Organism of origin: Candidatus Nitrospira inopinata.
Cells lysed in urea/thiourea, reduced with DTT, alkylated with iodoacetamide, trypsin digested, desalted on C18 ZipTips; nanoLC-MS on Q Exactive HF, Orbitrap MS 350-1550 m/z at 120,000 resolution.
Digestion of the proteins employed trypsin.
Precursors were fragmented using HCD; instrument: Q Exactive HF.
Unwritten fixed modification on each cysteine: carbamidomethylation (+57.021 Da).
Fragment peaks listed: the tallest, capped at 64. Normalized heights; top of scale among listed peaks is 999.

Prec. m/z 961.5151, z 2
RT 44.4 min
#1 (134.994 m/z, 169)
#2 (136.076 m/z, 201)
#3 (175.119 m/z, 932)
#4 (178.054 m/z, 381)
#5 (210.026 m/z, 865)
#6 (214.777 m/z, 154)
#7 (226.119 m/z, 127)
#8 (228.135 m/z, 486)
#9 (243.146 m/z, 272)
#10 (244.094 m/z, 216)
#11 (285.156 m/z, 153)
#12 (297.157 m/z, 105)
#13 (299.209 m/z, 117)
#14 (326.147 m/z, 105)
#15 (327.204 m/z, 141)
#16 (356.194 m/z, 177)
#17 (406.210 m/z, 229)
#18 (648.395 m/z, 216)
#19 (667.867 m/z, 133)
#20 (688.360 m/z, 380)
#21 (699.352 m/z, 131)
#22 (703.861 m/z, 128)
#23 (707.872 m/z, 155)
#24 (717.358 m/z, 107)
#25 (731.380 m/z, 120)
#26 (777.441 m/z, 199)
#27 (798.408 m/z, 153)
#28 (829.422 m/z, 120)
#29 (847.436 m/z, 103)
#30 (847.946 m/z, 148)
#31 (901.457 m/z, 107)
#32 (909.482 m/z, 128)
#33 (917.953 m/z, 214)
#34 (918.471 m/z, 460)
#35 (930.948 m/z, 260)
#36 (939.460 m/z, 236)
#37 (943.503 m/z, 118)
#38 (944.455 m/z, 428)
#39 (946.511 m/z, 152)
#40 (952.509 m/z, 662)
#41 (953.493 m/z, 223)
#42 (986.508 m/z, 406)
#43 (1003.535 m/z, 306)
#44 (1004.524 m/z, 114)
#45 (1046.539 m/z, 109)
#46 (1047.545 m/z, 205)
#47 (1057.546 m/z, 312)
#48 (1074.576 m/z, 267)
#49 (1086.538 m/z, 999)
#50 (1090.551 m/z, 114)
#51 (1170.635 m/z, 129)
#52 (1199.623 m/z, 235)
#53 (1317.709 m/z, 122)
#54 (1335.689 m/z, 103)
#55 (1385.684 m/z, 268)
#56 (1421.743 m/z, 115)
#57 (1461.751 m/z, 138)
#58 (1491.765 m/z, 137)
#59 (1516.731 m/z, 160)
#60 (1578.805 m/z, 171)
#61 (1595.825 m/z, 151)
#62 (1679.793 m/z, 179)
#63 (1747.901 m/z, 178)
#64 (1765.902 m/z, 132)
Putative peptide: AGVVSSSFIAPEEFGLRR - 99%
Modifications: none
Theoretical neutral mass: 1921.0058 Da
Bonds covered: 9 of 17
Protein: Anthranilate phosphoribosyltransferase (trpD, A0A0S4KV69)
Protein positions: 240-257
Species: Candidatus Nitrospira
Labelled peaks: 175.119 (y(1)), 228.135 (b(3)), 299.209 (a(4)), 327.204 (b(4)), 648.395 (y(5)), 667.867 (y(11)^2+), 717.358 (b(8)-H2O), 777.441 (y(6)), 798.408 (y(14)^2+), 847.946 (y(15)^2+), 952.509 (p-H2O^2+), 986.508 (y(8)-NH3), 1003.535 (y(8)), 1057.546 (y(9)-NH3), 1074.576 (y(9)), 1170.635 (y(10)-NH3), 1317.709 (y(11)-NH3), 1421.743 (y(12)), 1491.765 (y(13)-NH3), 1578.805 (y(14)-NH3), 1595.825 (y(14)), 1747.901 (b(17))